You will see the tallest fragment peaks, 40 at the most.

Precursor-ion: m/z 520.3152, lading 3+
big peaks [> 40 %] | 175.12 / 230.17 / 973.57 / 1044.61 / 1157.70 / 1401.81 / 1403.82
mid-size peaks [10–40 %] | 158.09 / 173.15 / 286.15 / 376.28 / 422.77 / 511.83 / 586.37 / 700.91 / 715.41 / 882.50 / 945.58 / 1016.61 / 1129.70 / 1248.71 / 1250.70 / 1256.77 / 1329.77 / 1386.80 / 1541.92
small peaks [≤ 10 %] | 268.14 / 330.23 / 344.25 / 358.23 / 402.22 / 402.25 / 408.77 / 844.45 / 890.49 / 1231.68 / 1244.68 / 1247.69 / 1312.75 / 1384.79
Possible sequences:
1) (tmt)-QK(tmt)EEALVQR	almost certain, 99%
PTMs: a TMT 6/10/11-plex tag on the N-terminus and a TMT 6/10/11-plex tag on K2
Chemical formula: C62[13C]8H121N17[15N]2O20
Theoretical neutral mass: 1557.9244 Da
Share of listed intensity explained: 55%
Backbone bonds with an ion: 8 of 8
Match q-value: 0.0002
Observed mass: 1557.924 Da
Residues whose order the peaks leave open: none
What each peak is:
  158.09 y1-NH3
  175.12 y1
  230.17 whole tag
  286.15 y2-NH3
  330.23 a1
  358.23 b1
  402.25 y3
  422.77 b3^2
  586.37 y5
  715.41 y6
  844.45 y7
  945.58 a4
  973.57 b4
  1016.61 a5
  1044.61 b5
  1129.70 a6
  1157.70 b6
  1256.77 b7

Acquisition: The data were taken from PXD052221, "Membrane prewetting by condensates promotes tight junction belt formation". This one is from Canis lupus familiaris. Recorded for this sample: strain: MDCK-II. Digested with trypsin. Measured on Orbitrap Fusion Lumos.